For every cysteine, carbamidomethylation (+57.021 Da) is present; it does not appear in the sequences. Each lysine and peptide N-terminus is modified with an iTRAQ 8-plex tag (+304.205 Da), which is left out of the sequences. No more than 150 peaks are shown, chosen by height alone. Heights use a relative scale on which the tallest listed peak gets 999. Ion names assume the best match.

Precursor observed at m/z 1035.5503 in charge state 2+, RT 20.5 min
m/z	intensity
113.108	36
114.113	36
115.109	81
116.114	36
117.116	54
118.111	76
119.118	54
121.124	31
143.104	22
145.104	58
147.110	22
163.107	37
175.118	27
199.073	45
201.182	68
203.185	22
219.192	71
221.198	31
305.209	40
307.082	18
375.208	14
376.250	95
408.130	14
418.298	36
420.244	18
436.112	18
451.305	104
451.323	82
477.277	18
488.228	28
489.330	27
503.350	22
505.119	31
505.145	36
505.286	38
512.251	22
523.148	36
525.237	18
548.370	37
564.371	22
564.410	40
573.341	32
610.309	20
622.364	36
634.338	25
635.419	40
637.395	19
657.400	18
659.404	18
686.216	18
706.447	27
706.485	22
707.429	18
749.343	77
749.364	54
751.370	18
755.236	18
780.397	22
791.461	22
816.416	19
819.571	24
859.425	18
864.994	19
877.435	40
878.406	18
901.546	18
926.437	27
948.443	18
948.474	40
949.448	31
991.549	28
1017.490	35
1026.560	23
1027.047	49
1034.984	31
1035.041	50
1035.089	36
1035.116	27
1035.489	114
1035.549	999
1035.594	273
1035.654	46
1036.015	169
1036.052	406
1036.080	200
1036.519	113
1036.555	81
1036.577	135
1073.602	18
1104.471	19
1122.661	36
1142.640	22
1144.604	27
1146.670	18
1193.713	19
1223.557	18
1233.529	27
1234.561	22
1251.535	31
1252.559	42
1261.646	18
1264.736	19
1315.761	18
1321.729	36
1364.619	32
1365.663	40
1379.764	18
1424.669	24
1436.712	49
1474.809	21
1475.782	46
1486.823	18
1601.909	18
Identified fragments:
y1 +K	451.323
y2 +L	564.410
y4 +AA	706.485
y5 +I	819.571
y8 +SSE	1122.661
y9 +A	1193.713
b1 +A	376.250
b2 +E	505.286
b3 +E	634.338
b4 +D	749.364
b5 +Q	877.435
b6 +A	948.443
b5-H2O	859.425
b7-H2O	1017.490
b9-H2O	1233.529
b9-NH3	1234.561
p-H2O²⁺	1026.560
p-NH3²⁺	1027.047
reporter ion	113.108
reporter ion	114.113
reporter ion	115.109
reporter ion	116.114
reporter ion	117.116
reporter ion	118.111
reporter ion	119.118
Suggested sequence: AEEDQASSEIAALK
Est. probability: 99%
Modified residues: only the fixed ones
Calculated monoisotopic mass: 2069.1102 Da
Share of listed intensity explained: 18%
Order not fixed by the main ion series: S7-E9

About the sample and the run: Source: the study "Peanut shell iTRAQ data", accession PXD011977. The sample analysed here came from Arachis hypogaea. Conditions of this sample: run type: fraction series; material: shell; extract: high-pH reversed-phase peptide fraction; itraq channels: mixed treatment conditions. Digest: trypsin. Mass spectrometer: TripleTOF 5600.